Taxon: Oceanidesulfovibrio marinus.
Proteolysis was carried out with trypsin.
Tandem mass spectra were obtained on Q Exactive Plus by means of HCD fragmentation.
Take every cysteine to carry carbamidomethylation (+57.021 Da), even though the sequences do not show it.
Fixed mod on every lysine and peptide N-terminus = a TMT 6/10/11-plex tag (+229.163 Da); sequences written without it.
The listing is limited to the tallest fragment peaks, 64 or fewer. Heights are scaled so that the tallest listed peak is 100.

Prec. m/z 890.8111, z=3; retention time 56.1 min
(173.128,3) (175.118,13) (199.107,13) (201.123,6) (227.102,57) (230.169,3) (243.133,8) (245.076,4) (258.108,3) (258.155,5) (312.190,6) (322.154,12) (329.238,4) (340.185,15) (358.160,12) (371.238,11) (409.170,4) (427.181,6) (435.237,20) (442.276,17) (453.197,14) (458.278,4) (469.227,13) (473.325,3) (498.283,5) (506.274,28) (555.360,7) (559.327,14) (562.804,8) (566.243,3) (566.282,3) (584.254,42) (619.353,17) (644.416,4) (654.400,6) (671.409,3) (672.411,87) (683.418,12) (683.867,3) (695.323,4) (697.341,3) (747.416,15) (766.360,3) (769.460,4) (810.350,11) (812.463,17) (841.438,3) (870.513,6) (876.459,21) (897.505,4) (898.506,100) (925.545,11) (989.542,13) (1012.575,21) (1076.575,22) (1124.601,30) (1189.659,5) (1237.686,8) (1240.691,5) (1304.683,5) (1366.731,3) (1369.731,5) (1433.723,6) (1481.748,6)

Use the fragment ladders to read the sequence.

Neutral precursor mass: 2669.411 Da, from m/z 890.8111 at charge 3+.

y ladder as read from the C-terminus, with water plus a proton (19.018) as the base:
y1 175.118: +156.100 = R
y2 322.154: +147.036 = M(+15.99)
y3 435.237: +113.083 = L/I
y4 506.274: +71.037 = A
y5 619.353: +113.079 = L/I
y6 747.416: +128.063 = Q
y7 876.459: +129.043 = E
y8 989.542: +113.083 = L/I
y9 1076.575: +87.033 = S
y10 1189.659: +113.084 = L/I
y11 1304.683: +115.024 = D
y12 1433.723: +129.040 = E
Intact peptide (MH+) less the final y ion: 1236.70 = a gap of unknown composition

Reading the b ions from the N-terminus, with a proton (1.007) as the start:
b1 329.238: +328.231 = V with the terminal +229.16
b2 458.278: +129.040 = E
b3 559.327: +101.049 = T
b4 672.411: +113.084 = L/I
b5 769.460: +97.049 = P
b6 898.506: +129.046 = E
b8 1124.601: +226.095 = a gap that may be E + P (this step gives no order)
b9 1237.686: +113.085 = L/I
b10 1366.731: +129.045 = E
b11 1481.748: +115.017 = D

That gives VETLPE[226.095]LEDLSLEQLALM[Oxidation]R; these steps do not settle the rest. Leu and Ile weigh the same, so both are written L.

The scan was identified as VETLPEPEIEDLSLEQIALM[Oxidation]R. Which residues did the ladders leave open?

PE accounts for the 226.095 gap (calc. 226.095).
Whole peptide: calculated 2669.404 Da, measured 2669.411.

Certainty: 99%
What each peak is:
y(1) 175.118
y(2) 322.154
y(3) 435.237
y(4) 506.274
y(5) 619.353
y(6) 747.416
y(7) 876.459
y(8) 989.542
y(9) 1076.575
y(10) 1189.659
y(11) 1304.683
y(12) 1433.723
b(1) 329.238
b(2) 458.278
b(3) 559.327
b(4) 672.411
b(5) 769.460
b(6) 898.506
b(8) 1124.601
b(9) 1237.686
b(10) 1366.731
b(11) 1481.748
y(2)-CH4SO 258.155
y(3)-CH4SO 371.238
y(4)-CH4SO 442.276
y(5)-CH4SO 555.360
y(6)-CH4SO 683.418
y(7)-CH4SO 812.463
y(8)-CH4SO 925.545
y(9)-CH4SO 1012.575
y(11)-CH4SO 1240.691
y(12)-CH4SO 1369.731
b(4)-H2O 654.400
a(4) 644.416
a(6) 870.513
internal LS-CO 173.128
internal PE-CO 199.107
internal LS 201.123
internal PE 227.102
internal EI 243.133
internal ED 245.076
internal EQ 258.108
internal TLP 312.190
internal LPE 340.185
internal IED 358.160
internal PEPE 453.197
internal EPEI 469.227
internal PEPEI 566.282
internal PEIED 584.254
internal PEPEIE 695.323
internal PEIEDL 697.341
cleaved tag 230.169